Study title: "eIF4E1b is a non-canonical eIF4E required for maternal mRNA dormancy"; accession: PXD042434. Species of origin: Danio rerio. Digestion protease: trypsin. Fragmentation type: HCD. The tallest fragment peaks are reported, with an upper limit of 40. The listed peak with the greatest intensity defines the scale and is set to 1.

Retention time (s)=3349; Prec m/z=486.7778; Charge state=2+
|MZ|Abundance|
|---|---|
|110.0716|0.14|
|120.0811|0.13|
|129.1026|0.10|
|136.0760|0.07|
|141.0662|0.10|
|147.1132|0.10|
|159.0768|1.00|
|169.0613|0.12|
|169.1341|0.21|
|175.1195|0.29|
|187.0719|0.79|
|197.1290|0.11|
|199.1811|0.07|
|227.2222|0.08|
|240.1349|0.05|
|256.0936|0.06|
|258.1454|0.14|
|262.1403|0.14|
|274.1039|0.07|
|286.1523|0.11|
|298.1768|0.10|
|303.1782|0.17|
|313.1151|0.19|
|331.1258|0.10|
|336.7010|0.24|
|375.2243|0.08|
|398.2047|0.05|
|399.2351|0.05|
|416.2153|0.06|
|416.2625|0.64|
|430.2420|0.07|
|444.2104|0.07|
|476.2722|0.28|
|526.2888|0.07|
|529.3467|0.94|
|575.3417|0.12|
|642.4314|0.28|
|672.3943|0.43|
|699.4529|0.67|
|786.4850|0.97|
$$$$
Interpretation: N[Deamidated]ASGLIIQR 0.99
Modified residues: deamidation on N1
Formula: C41H73N13O14
Calculated mass: 971.5400 Da
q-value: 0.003
Order not shown by the fragments: N1-A2
Assignments: y1 at 175.1195 | y2 at 303.1782 | y3 at 416.2625 | y4 at 529.3467 | y5 at 642.4314 | y6 at 699.4529 | y7 at 786.4850 | b2 at 187.0719 | b3 at 274.1039 | b4 at 331.1258 | b5 at 444.2104 | y2-NH3 at 286.1523 | y3-NH3 at 399.2351 | b2-H2O at 169.0613 | b3-H2O at 256.0936 | b4-H2O at 313.1151 | a2 at 159.0768 | a5 at 416.2153 | SGL-H2O internal at 240.1349 | SGL internal at 258.1454